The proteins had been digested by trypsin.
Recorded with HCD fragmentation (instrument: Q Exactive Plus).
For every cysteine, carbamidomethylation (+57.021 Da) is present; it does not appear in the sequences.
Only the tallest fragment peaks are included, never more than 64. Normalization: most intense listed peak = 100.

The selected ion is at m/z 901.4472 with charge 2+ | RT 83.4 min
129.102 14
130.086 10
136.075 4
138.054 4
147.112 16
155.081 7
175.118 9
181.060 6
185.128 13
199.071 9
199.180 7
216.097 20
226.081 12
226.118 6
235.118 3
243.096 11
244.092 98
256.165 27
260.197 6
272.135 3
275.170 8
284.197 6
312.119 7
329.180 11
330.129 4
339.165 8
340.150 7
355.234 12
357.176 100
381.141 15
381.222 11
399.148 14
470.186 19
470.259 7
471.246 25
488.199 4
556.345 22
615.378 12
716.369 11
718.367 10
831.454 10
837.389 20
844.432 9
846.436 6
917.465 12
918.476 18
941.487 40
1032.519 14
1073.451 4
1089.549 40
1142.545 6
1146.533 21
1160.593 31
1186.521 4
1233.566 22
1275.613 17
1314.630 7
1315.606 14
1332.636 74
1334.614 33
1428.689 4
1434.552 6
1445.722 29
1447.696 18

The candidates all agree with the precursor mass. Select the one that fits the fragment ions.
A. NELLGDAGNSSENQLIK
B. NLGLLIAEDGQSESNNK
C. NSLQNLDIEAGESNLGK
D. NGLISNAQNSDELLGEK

Answer: A
Matching the b and y ions to the spectrum gives 13 for A, 2 for B, 2 for C and 2 for D.

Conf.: high
Ion assignments: 129.102 [y1-H2O], 130.086 [y1-NH3], 147.112 [y1], 216.097 [a2], 226.081 [b2-H2O], 244.092 [b2], 260.197 [y2], 284.197 [LLG internal], 329.180 [a3], 339.165 [b3-H2O], 340.150 [b3-NH3], 357.176 [b3], 470.259 [b4], 615.378 [y5], 831.454 [y7], 844.432 [y16++], 1089.549 [y10], 1160.593 [y11], 1275.613 [y12], 1314.630 [y13-H2O], 1315.606 [y13-NH3], 1332.636 [y13], 1428.689 [y14-NH3], 1445.722 [y14]
Apparently also in the isolation window: AIAVLTSGGDAQGMNAAVR, 2+, precursor 901.47. Ions: 175.118 [y1], 185.128 [b2], 256.165 [b3], 355.234 [b4], 718.367 [y7], 917.465 [y9], 1146.533 [y12], 1233.566 [y13], 1334.614 [y14], 1447.696 [y15]